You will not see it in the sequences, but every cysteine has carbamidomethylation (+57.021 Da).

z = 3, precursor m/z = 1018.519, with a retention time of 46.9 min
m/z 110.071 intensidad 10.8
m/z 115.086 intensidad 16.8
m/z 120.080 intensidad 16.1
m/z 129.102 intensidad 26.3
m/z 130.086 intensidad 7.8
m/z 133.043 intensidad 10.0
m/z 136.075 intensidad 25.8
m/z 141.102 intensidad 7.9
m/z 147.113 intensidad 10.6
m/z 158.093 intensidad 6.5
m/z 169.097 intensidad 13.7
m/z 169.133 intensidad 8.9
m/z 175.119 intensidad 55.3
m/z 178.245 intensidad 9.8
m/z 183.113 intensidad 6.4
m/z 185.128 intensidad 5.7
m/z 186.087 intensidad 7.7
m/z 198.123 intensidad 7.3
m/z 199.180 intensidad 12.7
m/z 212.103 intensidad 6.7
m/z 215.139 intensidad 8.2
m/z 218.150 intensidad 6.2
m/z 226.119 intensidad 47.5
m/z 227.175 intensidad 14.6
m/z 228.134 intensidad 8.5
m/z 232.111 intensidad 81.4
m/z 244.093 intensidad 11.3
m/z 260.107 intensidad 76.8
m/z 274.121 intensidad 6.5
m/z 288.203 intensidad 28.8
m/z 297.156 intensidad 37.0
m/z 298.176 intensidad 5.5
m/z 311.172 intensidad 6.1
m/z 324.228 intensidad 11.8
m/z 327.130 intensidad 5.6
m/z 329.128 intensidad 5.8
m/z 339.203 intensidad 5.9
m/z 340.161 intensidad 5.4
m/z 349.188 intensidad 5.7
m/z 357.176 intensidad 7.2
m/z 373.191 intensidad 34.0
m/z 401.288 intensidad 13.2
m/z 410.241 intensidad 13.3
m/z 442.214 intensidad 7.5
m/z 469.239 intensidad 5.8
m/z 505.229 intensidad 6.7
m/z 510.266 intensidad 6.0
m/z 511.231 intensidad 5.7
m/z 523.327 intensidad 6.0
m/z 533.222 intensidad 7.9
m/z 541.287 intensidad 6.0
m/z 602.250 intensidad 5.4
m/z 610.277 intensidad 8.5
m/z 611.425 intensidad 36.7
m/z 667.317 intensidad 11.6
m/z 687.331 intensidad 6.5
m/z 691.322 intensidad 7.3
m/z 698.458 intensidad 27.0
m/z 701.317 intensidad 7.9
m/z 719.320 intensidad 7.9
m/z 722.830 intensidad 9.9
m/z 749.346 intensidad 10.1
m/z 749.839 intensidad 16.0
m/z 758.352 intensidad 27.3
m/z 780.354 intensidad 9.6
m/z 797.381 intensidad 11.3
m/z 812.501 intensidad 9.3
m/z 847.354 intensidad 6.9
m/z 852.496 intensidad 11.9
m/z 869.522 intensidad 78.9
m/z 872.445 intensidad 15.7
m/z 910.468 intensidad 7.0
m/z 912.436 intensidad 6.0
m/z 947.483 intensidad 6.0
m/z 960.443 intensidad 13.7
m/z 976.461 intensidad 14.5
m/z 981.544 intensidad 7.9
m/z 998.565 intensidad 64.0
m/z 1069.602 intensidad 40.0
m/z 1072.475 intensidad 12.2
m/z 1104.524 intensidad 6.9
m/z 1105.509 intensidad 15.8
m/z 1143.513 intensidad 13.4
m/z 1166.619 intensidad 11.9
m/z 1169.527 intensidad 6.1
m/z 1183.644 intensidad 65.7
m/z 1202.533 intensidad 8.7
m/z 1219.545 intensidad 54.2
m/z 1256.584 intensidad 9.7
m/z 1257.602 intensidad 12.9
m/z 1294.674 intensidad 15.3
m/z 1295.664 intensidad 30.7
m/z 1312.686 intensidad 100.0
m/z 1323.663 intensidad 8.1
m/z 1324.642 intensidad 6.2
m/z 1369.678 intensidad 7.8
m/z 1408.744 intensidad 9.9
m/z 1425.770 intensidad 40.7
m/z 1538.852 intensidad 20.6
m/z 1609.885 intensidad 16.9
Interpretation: CVICSVKEENPQALIENAEGNSPLIIR [secure, 99%]
Modified residues: only the fixed ones; Chemical formula: C129H217N37O44S2; Calculated mass: 3052.5322 Da; Explained intensity: 74%; Bonds covered: 21 of 26; Source protein: Ribosomal protein L11 methyltransferase (prmA, A0A2D3LL25); Observed mass: 3052.535 Da
Matched peaks: 133.043: a1 | 158.093: y1-NH3 | 175.119: y1 | 185.128: internal AL | 186.087: internal NA | 198.123: internal PQ-CO | 199.180: internal LI-CO | 212.103: internal NP | 226.119: internal PQ | 227.175: internal LI | 232.111: a2 | 244.093: internal EN | 260.107: b2 | 274.121: internal IC | 288.203: y2 | 297.156: internal PQA | 298.176: internal SPL | 324.228: internal PLI | 340.161: internal NPQ | 357.176: internal IEN | 373.191: b3 | 401.288: y3 | 410.241: internal PQAL | 505.229: a4 | 523.327: internal PQALI | 533.222: b4 | 610.277: b10^2+ | 611.425: y5 | 698.458: y6 | 701.317: b6-H2O | 719.320: b6 | 722.830: b12^2+ | 749.346: b13-H2O^2+ | 749.839: b13-NH3^2+ | 758.352: b13^2+ | 812.501: y7 | 852.496: y8-NH3 | 869.522: y8 | 976.461: b8 | 981.544: y9-NH3 | 998.565: y9 | 1069.602: y10 | 1105.509: b9 | 1166.619: y11-NH3 | 1183.644: y11 | 1219.545: b10 | 1294.674: y12-H2O | 1295.664: y12-NH3 | 1312.686: y12 | 1408.744: y13-NH3 | 1425.770: y13 | 1538.852: y14 | 1609.885: y15

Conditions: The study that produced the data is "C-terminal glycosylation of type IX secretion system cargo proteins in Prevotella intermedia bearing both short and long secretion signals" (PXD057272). Sampled organism(s): Prevotella intermedia ATCC 25611 = DSM 20706. Conditions of this sample: strain: ATCC 25611; medium: brain-heart infusion and tryptic soy broth with hemin, vitamin K and cysteine; time: 24 h growth. Protease for the digest: trypsin. Spectra from Orbitrap Fusion Lumos.